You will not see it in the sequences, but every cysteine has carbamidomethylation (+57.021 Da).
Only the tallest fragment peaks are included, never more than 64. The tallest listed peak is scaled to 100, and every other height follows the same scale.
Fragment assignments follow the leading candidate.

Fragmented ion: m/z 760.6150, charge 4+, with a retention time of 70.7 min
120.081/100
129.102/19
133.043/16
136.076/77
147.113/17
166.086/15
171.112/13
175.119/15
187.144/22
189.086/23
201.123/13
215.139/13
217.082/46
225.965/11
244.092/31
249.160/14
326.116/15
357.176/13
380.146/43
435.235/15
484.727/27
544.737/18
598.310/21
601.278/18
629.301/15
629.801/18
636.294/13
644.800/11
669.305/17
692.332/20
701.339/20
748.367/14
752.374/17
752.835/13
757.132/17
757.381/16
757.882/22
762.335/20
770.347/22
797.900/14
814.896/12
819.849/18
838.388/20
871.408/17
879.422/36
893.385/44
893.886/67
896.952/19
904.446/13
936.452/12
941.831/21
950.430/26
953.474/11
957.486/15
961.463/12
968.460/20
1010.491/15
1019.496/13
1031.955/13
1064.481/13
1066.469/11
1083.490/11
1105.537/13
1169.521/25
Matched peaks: imm F = 120.08, imm Y = 136.08, y1 = 175.12, TS internal = 189.09, LS internal = 201.12, NE internal = 244.09, LNE internal = 357.18, y3 = 435.24, y8(2+) = 484.73, b10(2+) = 544.74, b11(2+) = 601.28, b12(2+) = 644.80, y5 = 669.31, b13-H2O(2+) = 692.33, b13(2+) = 701.34, b22(3+) = 757.38, b14(2+) = 757.88, y6 = 770.35, b15(2+) = 814.90, y7 = 871.41, b16(2+) = 879.42, y8-H2O = 950.43, y8 = 968.46, y10-H2O = 1064.48, y11-CH4SO = 1105.54, y11 = 1169.52
First choice: GKEHTADDSFLSLLNEISGGPTTSM(+15.99)PYR, probability 99%
Modified residues: oxidation on M25
Calculated monoisotopic mass: 3038.4291 Da
Bond coverage: 14 of 27
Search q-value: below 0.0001
Measured neutral mass: 3038.431 Da

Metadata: The sample originates from Scophthalmus maximus. Experimental condition: material: liver lipid droplets; time: 48 hours post-injection; treatment: PBS injection (control). The protease here was trypsin. MS/MS on Q Exactive HF, fragmentation by HCD.